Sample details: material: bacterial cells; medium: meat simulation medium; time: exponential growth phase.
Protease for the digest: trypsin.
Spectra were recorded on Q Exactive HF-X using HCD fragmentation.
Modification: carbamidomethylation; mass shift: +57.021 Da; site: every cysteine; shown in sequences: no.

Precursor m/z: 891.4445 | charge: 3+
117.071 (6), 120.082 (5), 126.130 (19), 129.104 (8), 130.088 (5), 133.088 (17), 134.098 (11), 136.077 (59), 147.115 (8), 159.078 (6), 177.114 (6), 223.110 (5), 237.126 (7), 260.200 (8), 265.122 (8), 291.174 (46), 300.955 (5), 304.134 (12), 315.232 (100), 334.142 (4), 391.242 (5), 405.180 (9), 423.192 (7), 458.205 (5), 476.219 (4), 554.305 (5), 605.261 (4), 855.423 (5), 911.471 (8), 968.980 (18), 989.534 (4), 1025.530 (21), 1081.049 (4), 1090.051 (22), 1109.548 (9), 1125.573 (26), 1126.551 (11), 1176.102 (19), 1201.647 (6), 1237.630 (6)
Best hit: ASYTAEIDLNDLEKGTYAYYMLK
How sure: high
PTMs: none; Mass error: +14.6 ppm; Bond coverage: 13 of 22; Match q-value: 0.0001; Protein: Glutamine--fructose-6-phosphate aminotransferase [isomerizing] (glmS, A0AAW9JYT9); Taxon: Carnobacterium maltaromaticum
Fragment ions: 129.104: y1-H2O+, 130.088: y1-NH3+, 136.077: immonium Y, 147.115: y1+, 159.078: b2+, 237.126: int. YT-CO, 260.200: y2+, 265.122: int. YT, 304.134: b3-H2O+, 391.242: y3+, 405.180: b4-H2O+, 423.192: b4+, 476.219: b5-H2O+, 554.305: y4+, 605.261: b6-H2O+, 911.471: y15++, 968.980: y16++, 1025.530: y17++, 1081.049: y18-H2O++, 1090.051: y18++, 1109.548: y9+, 1125.573: y19++, 1176.102: y20++, 1237.630: y10+